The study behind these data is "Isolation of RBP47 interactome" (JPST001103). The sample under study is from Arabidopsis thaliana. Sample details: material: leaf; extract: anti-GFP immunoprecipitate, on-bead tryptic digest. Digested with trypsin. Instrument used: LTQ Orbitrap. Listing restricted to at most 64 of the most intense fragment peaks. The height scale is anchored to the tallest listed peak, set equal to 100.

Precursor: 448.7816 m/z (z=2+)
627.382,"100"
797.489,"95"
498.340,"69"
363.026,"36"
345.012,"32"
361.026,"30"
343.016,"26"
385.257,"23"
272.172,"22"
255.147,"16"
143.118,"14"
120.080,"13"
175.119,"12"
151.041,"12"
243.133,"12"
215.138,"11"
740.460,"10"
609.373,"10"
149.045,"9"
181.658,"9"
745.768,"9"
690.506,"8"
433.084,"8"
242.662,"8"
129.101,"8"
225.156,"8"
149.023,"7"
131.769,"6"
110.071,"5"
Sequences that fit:
1. VGIELIPR: 99%
Chemical formula: C41H73N11O11; Intensity explained: 62%; Neutral mass: 895.549 Da
Fragment annotation: 129.101 a(2); 175.119 y(1); 215.138 internal IE-CO; 243.133 internal IE; 255.147 y(2)-NH3; 272.172 y(2); 385.257 y(3); 498.340 y(4); 609.373 y(5)-H2O; 627.382 y(5); 740.460 y(6); 797.489 y(7)